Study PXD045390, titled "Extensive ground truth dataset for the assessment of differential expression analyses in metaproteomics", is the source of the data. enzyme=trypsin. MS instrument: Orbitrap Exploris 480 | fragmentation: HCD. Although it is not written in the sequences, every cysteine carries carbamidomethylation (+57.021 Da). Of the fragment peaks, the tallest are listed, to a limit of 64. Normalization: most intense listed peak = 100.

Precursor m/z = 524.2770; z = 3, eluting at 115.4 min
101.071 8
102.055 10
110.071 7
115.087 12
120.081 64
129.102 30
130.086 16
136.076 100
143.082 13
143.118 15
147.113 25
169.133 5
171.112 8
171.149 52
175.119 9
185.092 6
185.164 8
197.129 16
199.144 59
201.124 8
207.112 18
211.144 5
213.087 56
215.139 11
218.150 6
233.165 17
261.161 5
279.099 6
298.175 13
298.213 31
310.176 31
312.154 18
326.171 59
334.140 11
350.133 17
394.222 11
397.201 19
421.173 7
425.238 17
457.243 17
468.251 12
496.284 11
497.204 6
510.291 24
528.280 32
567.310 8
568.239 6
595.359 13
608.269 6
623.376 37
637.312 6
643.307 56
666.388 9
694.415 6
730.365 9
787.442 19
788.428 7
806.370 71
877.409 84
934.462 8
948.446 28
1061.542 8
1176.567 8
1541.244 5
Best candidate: VVVPDIAAYDAFYK
Posterior probability: 0.99
Close rivals: none
Molecular formula: C76H111N15O21
Precursor mass error: +0.8 ppm
Explained intensity: 78%
Cleavages seen: 12 of 13
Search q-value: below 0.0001
Observed mass: 1569.809 Da
Order not shown by the fragments: none
Ions assigned:
136.076	imm(Y)
877.409	y(7)
806.370	y(6)
120.081	imm(F)
199.144	b(2)
326.171	int. PDI
643.307	y(5)
213.087	int. PD
171.149	a(2)
623.376	b(6)
528.280	y(4)
310.176	y(2)
298.213	b(3)
129.102	y(1)-H2O
948.446	y(8)
147.113	y(1)
510.291	b(5)
312.154	int. VPD
350.133	int. AYD
425.238	int. VPDI
457.243	y(3)
197.129	int. VP
130.086	y(1)-NH3
143.082	int. AA
115.087	int. AA-CO
334.140	int. DAF
1061.542	y(9)
1176.567	y(10)
421.173	int. AAYD
694.415	b(7)
637.312	y(11)^2+
279.099	int. YD
497.204	int. YDAF
185.092	int. PD-CO
169.133	int. VP-CO